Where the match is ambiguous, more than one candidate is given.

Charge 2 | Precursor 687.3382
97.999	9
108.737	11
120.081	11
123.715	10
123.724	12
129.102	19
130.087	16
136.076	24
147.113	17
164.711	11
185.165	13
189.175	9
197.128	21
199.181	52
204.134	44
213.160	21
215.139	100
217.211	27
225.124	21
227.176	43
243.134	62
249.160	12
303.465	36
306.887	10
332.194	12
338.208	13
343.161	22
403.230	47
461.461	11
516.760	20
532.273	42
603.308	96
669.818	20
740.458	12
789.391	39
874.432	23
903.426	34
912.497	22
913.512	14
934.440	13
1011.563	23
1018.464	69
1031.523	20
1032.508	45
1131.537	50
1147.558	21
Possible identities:
1. ELLDNWAEAQGK (99%)
PTMs: none; Formula: C60H92N16O21; Calculated mass: 1372.6623 Da; Precursor error: -0.3 ppm; Share of listed intensity explained: 62%; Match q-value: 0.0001; Measured neutral mass: 1372.662 Da; Order not fixed by the main ion series: E1-L2
Peak labels:
y1-H2O: 129.102
y1-NH3: 130.087
y1: 147.113
internal LL-CO: 199.181
y2: 204.134
a2: 215.139
b2-H2O: 225.124
internal LL: 227.176
b2: 243.134
y3: 332.194
b3-H2O: 338.208
internal LDN: 343.161
y4: 403.230
y5: 532.273
y6: 603.308
y7: 789.391
y8: 903.426
y9: 1018.464
y10: 1131.537

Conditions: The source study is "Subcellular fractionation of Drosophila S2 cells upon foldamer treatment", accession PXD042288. The sample was obtained from Drosophila melanogaster. Conditions of this sample: material: cultured cells; medium: Schneider's Drosophila medium; time: 48 h. Digested with trypsin. Spectra were recorded on Q Exactive HF using HCD fragmentation.